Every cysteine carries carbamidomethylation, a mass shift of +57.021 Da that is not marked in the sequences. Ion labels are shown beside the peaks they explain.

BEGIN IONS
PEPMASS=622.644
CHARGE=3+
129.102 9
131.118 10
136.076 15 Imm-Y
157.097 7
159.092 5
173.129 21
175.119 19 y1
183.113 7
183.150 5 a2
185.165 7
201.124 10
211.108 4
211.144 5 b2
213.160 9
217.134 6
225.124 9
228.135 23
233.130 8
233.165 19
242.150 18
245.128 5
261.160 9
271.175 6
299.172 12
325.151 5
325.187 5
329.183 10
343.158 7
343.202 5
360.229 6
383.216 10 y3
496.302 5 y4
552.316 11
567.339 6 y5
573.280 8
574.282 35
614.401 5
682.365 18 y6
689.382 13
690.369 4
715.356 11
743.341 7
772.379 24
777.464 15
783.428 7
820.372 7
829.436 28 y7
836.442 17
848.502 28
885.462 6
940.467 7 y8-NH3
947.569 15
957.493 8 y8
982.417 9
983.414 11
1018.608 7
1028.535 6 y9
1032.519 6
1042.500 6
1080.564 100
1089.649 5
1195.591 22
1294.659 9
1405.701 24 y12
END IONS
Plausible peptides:
- LPYSEFTAQFS(fo)ALHAR (good)
Formula: C86H124N22O25
Calculated mass: 1864.9108 Da
Share of listed intensity explained: 20%
Bond coverage: 10 of 15
Taxon: Sordaria macrospora
Measured neutral mass: 1864.910 Da
Order not shown by the fragments: L1-P2, Y3-S4, E5-T7, H14-A15

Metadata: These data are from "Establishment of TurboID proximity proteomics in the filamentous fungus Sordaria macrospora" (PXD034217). The biological source of the sample is Sordaria macrospora. Experimental condition: material: mycelium; medium: Sordaria Westergaard's medium with 50 nM biotin and 40 mg/L arginine; time: 4 days growth; treatment: biotin boost 10 µM, 30 min; extract: biotin affinity purification (Strep-Tactin). Digestion protease: trypsin. Instrument: Q Exactive HF. Note that fragments of known charge are reported as if singly charged.